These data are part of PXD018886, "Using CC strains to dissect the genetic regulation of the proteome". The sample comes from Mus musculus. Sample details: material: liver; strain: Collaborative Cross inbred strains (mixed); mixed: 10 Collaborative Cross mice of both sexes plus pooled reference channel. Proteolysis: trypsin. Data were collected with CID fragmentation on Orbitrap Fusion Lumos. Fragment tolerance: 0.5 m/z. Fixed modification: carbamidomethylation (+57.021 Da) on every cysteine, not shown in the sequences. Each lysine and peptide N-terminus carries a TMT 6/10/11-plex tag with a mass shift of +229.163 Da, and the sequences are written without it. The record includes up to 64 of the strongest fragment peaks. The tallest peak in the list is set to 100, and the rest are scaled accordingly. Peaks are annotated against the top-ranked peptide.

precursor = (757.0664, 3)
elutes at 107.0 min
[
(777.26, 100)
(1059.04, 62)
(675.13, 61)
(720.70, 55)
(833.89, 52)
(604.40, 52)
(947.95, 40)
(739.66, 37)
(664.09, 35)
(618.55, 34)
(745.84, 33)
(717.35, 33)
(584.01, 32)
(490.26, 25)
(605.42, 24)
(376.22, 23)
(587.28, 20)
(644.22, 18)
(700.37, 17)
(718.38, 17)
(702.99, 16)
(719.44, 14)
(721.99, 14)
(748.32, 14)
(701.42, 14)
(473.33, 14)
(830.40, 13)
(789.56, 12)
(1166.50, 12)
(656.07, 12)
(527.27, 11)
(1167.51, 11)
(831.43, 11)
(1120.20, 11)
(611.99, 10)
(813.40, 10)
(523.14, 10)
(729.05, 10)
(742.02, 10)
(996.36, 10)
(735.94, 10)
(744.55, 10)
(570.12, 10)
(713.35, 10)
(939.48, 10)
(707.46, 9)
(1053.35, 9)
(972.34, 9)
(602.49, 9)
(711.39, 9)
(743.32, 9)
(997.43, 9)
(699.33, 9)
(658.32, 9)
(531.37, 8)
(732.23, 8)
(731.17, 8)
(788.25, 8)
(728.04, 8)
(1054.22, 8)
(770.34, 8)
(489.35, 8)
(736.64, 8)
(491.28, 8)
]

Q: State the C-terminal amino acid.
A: Residue: lysine (K).

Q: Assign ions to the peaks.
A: 376.22 is y1 +K | 490.26 is y2 +N | 604.40 is y3 +N | 717.35 is y4 +I | 830.40 is y5 +I | 702.99 is y10++ | 996.36 is b6 | 1053.35 is b7 +G | 527.27 is b7++ | 1166.50 is b8 +I | 584.01 is b8++ | 664.09 is b9++ +C | 720.70 is b10++ +I | 777.26 is b11++ +I | 833.89 is b12++ +I | 947.95 is b14++ +NN | 587.28 is y3-NH3 | 699.33 is y4-H2O | 700.37 is y4-NH3 | 711.39 is b10-H2O++ | 491.28 is y2 isotope | 605.42 is y3 isotope | 718.38 is y4 isotope | 1167.51 is b8 isotope

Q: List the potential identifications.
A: MDYPEMGICIIINNK
Match probability: 99%

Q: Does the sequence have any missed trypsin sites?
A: No site was missed.

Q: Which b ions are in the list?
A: b6, b7, b8, b9, b10, b11, b12 and b14.